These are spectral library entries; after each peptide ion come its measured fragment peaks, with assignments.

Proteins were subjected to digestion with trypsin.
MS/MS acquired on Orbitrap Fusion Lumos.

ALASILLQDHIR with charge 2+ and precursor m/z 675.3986
(110.071, 1) = imm. H|(157.133, 34) = a2|(159.076, 4) = internal AS|
(173.128, 4) = internal SI-CO|(175.119, 8) = y1|(185.128, 37) = b2|
(199.180, 2) = internal IL-CO|(201.123, 3) = internal SI|(211.144, 2)|
(227.175, 2) = internal IL|(253.191, 2)|(254.149, 15) = internal LAS-H2O|
(256.165, 13) = b3|(272.160, 6) = internal LAS|(288.203, 5) = y2|
(298.176, 3)|(298.213, 1)|(300.154, 1)|
(314.204, 5)|(324.227, 2)|(325.187, 27) = b4-H2O|
(343.197, 15) = b4|(357.250, 2)|(367.235, 12)|
(385.245, 5) = internal LASI|(393.249, 2)|(408.233, 1) = y3-NH3|
(410.275, 4)|(411.256, 2)|(425.261, 28) = y3|
(428.286, 5) = a5|(438.270, 13) = b5-H2O|(456.281, 6) = b5|
(480.318, 4)|(482.310, 1)|(498.330, 2)|
(523.264, 2) = y4-NH3|(540.288, 14) = y4|(541.372, 1) = a6|
(551.355, 4) = b6-H2O|(569.367, 3) = b6|(579.325, 1)|
(607.321, 2)|(650.340, 2) = y5-H2O|(651.322, 4) = y5-NH3|
(668.347, 36) = y5|(720.403, 3)|(763.418, 1) = y6-H2O|
(764.404, 4) = y6-NH3|(781.431, 71) = y6|(876.507, 2) = y7-H2O|
(877.488, 8) = y7-NH3|(894.514, 100) = y7|(950.488, 2)|
(990.579, 1) = y8-NH3|(1007.599, 30) = y8|(1062.586, 2) = b10|
(1077.600, 3) = y9-NH3|(1094.630, 44) = y9|(1147.652, 4) = y10-H2O|
(1148.639, 3) = y10-NH3|(1165.667, 44) = y10|(1278.758, 2) = y11|
(1349.800, 6)
Probability: 99%

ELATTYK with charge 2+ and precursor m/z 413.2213
(100.075, 3)|(101.070, 3)|(102.055, 11) = a1|
(110.071, 8)|(127.086, 2)|(129.066, 14)|
(129.102, 27) = y1-H2O|(130.050, 3)|(130.086, 22) = y1-NH3|
(136.075, 29) = imm. Y|(141.065, 6)|(145.097, 11) = internal AT-CO|
(147.113, 52) = y1|(155.081, 7) = internal AT-H2O|(157.133, 2)|
(170.092, 5)|(170.116, 3)|(173.092, 11) = internal AT|
(175.120, 3)|(185.092, 6) = internal TT-H2O|(197.128, 100)|
(203.102, 5) = internal TT|(214.155, 4)|(215.139, 53) = a2|
(224.139, 2)|(225.123, 11) = b2-H2O|(237.122, 22)|
(238.118, 12)|(243.134, 6) = b2|(244.165, 11)|
(245.168, 13)|(248.636, 3)|(256.128, 24) = internal ATT-H2O|
(274.142, 5) = internal ATT|(292.164, 9) = y2-H2O|(296.160, 5) = b3-H2O|
(301.128, 6)|(310.175, 61) = y2|(348.155, 3)|
(369.693, 4)|(377.678, 3)|(391.196, 3)|
(393.213, 5) = y3-H2O|(395.214, 2)|(397.208, 4) = b4-H2O|
(411.223, 49) = y3|(419.192, 5)|(450.227, 6)|
(459.222, 3)|(460.229, 4)|(462.235, 3)|
(476.249, 3)|(480.244, 3)|(494.260, 5) = y4-H2O|
(512.270, 48) = y4|(522.255, 6)|(522.785, 4)|
(525.247, 3)|(547.302, 3)|(565.295, 22) = y5-H2O|
(583.306, 75) = y5|(619.325, 6)|(696.392, 4) = y6|
(756.384, 9)
Probability: 99%